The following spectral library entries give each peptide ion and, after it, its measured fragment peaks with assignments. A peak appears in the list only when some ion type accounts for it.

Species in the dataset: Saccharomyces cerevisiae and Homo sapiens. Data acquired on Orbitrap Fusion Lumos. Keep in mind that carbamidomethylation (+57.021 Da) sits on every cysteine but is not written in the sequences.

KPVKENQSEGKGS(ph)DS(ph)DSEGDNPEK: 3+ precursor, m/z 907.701
226.155(27%) <b2>
276.155(10%) <y2>
307.213(34%) <b3-H2O>
325.224(34%) <b3>
355.199(11%) <y3-H2O>
373.209(93%) <y3>
453.321(13%) <b4>
469.243(8%) <y4-H2O>
487.252(74%) <y4>
564.352(12%) <b5-H2O>
582.363(10%) <b5>
602.280(10%) <y5>
613.333(18%) <b11^2>
641.844(17%) <b12^2>
659.302(35%) <y6>
676.353(15%) <b13-H3PO4^2>
733.868(16%) <b14-H3PO4^2>
788.342(18%) <y7>
792.295(9%) <y15-H3PO4^2>
824.464(18%) <b7>
857.367(8%) <y8-H2O>
875.044(100%) <prec-H3PO4^3>
902.032(16%) <prec-NH3^3>
911.494(10%) <b8>
990.401(19%) <y9>
991.421(11%) <y9 iso1>
1040.539(35%) <b9>
1059.430(21%) <y10-H3PO4>
1097.562(22%) <b10>
1125.962(21%) <b21-H3PO4^2>
1157.407(15%) <y10>
1174.451(13%) <y11-H3PO4>
1175.457(15%) <y11-H3PO4 iso1>
1239.019(9%) <b23-H3PO4^2>
1248.017(8%) <y23-H3PO4^2>
1398.468(25%) <y13-H3PO4>
Confidence: good, 85%
Lower-ranked matches: KPVKENQSEGKGS(ph)DSDS(ph)EGDNPEK (speculative, 15%)

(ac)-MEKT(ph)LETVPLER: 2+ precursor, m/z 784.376
174.058(4%) <b1>
175.119(31%) <y1>
287.136(24%) <y2-NH3>
497.277(5%) <y4-NH3>
514.235(12%) <b4-H3PO4>
514.300(43%) <y4>
584.346(12%) <y10-H3PO4^2>
613.370(10%) <y5>
627.320(7%) <b5-H3PO4>
714.415(26%) <y6>
735.388(28%) <prec-H3PO4^2>
843.459(40%) <y7>
857.417(5%) <b7-H3PO4>
858.411(6%) <b7-H3PO4 iso1>
859.423(6%) <b7-H3PO4 iso2>
956.546(31%) <y8>
1039.581(100%) <y9-H3PO4>
Confidence: firm, 99%